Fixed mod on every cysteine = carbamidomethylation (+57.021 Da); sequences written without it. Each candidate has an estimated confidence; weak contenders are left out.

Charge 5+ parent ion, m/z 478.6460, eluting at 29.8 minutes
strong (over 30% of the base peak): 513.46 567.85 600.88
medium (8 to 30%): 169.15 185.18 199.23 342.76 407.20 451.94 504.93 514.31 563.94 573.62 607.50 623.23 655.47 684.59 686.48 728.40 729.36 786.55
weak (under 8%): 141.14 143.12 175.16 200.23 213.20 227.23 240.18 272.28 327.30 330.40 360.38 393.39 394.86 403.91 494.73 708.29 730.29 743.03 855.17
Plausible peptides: {"VPAASPSAHSISASTPDRTHFPR": "high, 99%"}
Chemical formula: C103H161N33O33 | Monoisotopic mass: 2388.1935 Da | Mass error: +0.1 ppm | Intensity explained: 44% | Bond coverage: 13 of 22 | Protein: Serine/threonine-protein kinase MARK1 (Mark1, C9K101) | Order not shown by the fragments: V1-A3, P6-A8, S12-A13, P16-D17, R18-F21
Marked peaks: [(169.15, "a2"), (175.16, "y1"), (240.18, "a3"), (272.28, "y2"), (407.20, "y6^2"), (513.46, "y8^2"), (563.94, "y9^2"), (607.50, "y10^2"), (623.23, "y17^3 or b14-18^2"), (655.47, "y18^3"), (684.59, "y19^3"), (686.48, "y12^2"), (708.29, "y20^3"), (743.03, "y13^2"), (786.55, "y14^2"), (855.17, "y15^2")]

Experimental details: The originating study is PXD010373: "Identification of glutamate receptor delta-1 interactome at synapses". Taxon: Mus musculus. The protein sample was treated with trypsin for digestion. Note that the data were acquired on Orbitrap Fusion Lumos with HCD fragmentation. MS2 resolution: low (0.5 m/z tolerance).